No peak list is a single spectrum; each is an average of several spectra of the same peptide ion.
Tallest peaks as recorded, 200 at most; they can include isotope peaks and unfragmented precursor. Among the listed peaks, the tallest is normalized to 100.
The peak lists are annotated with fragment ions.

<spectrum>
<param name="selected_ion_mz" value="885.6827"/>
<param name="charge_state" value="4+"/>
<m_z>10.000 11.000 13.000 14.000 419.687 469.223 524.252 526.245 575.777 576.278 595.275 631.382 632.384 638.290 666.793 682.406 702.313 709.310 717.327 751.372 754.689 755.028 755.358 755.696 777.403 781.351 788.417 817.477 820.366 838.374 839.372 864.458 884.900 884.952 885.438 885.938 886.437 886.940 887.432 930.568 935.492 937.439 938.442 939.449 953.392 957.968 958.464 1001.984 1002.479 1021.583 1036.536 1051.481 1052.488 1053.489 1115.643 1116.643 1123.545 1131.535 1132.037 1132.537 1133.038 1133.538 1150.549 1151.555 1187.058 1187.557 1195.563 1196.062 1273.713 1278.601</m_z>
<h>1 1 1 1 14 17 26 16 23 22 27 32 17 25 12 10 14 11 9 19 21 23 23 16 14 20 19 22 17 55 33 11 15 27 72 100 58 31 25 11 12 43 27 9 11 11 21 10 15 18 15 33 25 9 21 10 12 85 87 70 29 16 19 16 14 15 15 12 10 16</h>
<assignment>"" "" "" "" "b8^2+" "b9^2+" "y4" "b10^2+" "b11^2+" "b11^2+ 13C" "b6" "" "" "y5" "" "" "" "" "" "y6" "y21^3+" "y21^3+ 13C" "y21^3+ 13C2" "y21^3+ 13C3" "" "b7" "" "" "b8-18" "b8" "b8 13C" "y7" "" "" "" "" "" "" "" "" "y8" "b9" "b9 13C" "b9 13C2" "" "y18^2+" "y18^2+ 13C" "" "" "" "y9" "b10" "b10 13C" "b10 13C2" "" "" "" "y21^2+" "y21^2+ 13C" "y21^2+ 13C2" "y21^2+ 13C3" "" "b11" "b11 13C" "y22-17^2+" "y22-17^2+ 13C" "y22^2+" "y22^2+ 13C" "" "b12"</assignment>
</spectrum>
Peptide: HLDAASWGVNVQPYSGSPANFAAYTALLNPHDR, 0.90
PTMs: none
Order not shown by the fragments: H1-S6, P13-S15, G16-Y24, P30-R33

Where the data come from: Species sampled: Zea mays. How were the ions fragmented? By CID.